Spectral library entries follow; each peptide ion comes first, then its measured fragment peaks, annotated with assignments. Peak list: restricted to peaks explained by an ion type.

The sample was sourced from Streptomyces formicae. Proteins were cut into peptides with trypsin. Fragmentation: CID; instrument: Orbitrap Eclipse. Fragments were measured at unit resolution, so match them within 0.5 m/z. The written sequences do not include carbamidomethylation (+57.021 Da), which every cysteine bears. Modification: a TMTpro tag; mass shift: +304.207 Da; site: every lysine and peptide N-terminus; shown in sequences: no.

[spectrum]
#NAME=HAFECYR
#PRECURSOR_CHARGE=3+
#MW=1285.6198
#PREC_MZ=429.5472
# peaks
221.6 708 (b1^2+); 257.1 449 (b2^2+); 330.7 262 (b3^2+); 338.2 54 (y2); 387.7 197 (y5^2+);
395.3 389 (b4^2+); 414.2 128 (a1 or y6-H2O^2+); 442.3 779 (b1); 443.2 113 (b1 13C); 475.2 63 (b5^2+);
498.2 336 (y3); 513.3 367 (b2); 514.2 55 (b2 13C); 627.3 1000 (y4); 628.2 202 (y4 13C);
774.4 456 (y5); 775.2 90 (y5 13C); 845.4 139 (y6); 846.4 67 (y6 13C)
Est. probability: 0.98

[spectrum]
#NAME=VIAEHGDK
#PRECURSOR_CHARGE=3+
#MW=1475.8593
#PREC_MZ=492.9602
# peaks
380.8 709 (y4^2+); 404.2 57 (b1); 427.8 851 (b5^2+); 445.3 86 (y5^2+); 451.3 356 (y1);
456.3 376 (b6^2+); 480.8 90 (y6^2+); 487.0 406 (prec-H2O^3+); 513.8 253 (b7^2+); 517.3 78 (b2);
566.4 280 (y2); 588.3 115 (b3); 605.4 46 (y3-H2O); 623.4 1000 (y3); 624.5 266 (y3 13C);
717.5 725 (b4); 718.5 226 (b4 13C); 760.5 50 (y4)
Est. probability: 0.99